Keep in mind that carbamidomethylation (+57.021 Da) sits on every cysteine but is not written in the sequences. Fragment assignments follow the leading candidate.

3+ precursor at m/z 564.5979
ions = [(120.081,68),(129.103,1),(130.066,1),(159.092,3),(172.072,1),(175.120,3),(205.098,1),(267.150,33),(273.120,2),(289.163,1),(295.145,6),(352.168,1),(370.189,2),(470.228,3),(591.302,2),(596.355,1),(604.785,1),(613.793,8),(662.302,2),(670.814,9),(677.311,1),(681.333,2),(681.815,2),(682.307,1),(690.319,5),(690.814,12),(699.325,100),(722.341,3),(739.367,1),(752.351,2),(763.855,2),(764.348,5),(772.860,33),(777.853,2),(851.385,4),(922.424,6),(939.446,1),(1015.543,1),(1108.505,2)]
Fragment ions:
- 175.120: y1 +R
- 289.163: y2 +N
- 739.367: y5 +MYR
- 370.189: y5 2+
- 939.446: y7 +AE
- 470.228: y7 2+
- 613.793: y9 2+ +TW
- 670.814: y10 2+ +N
- 699.325: y11 2+ +G
- 772.860: y12 2+ +F
- 295.145: b2 +FF
- 352.168: b3 +G
- 591.302: y4-NH3
- 722.341: y5-NH3
- 851.385: y6-NH3
- 922.424: y7-NH3
- 1108.505: y8-NH3
- 604.785: y9-H2O 2+
- 662.302: y10-NH3 2+
- 690.319: y11-H2O 2+
- 690.814: y11-NH3 2+
- 763.855: y12-H2O 2+
- 764.348: y12-NH3 2+
- 267.150: a2
- 172.072: int(GN)
- 205.098: int(FG)
- 273.120: int(GNT)
- 120.081: imm. F
- 159.092: imm. W
Proposed peptides:
- FFGNTWAEMYRNR, 0.99
Modified residues: none | Theoretical neutral mass: 1690.7674 Da | Backbone bonds with an ion: 8 of 12 | Protein match: Aldo-keto reductase family 7 member A3 (AKR7A3, O95154) | Organism: Homo sapiens | Measured neutral mass: 1690.772 Da | Order taken from the database: T5-W6, A7-E8, M9-R11

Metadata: The sample material stems from Homo sapiens. The proteins underwent trypsin digestion. The experiment used HCD for fragmentation.